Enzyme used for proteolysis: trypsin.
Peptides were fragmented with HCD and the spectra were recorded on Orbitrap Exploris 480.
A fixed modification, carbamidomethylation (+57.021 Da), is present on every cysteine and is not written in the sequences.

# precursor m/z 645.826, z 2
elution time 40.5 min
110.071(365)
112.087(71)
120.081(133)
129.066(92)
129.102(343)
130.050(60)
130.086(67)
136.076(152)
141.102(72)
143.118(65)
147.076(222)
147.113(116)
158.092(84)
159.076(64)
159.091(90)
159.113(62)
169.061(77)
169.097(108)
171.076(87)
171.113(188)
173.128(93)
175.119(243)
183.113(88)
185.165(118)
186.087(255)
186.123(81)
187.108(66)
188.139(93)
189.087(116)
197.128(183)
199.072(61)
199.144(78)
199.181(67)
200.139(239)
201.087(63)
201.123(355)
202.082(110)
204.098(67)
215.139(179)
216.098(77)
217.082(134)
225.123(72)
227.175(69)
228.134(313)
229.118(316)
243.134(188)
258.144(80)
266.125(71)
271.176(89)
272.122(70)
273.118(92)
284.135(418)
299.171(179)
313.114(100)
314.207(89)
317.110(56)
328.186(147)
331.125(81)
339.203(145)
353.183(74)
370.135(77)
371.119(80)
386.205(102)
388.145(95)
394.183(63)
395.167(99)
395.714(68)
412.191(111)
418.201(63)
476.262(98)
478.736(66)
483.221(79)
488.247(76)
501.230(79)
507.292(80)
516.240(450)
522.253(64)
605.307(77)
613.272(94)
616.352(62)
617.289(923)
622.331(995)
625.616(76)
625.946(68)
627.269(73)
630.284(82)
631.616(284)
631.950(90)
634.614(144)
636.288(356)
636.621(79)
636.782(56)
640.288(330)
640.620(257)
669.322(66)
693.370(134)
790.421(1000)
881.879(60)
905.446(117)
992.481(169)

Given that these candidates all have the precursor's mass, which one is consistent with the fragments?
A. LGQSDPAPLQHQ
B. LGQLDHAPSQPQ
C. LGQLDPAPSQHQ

Candidate A.

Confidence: 0.99
Explained peaks: 147.076 y1; 284.135 y2; 412.191 y3; 622.331 y5; 693.370 y6; 790.421 y7; 395.714 y7++; 905.446 y8; 992.481 y9; 171.113 b2; 299.171 b3; 386.205 b4; 501.230 b5; 669.322 b7; 129.066 y1-H2O; 130.050 y1-NH3; 266.125 y2-H2O; 394.183 y3-H2O; 395.167 y3-NH3; 605.307 y5-NH3; 483.221 b5-H2O; 143.118 a2; 271.176 a3; 273.118 GQS internal; 313.114 QSD-H2O internal; 331.125 QSD internal; 339.203 PLQ internal; 388.145 GQSD internal; 476.262 PLQH internal; 507.292 PAPLQ internal; 110.071 H immonium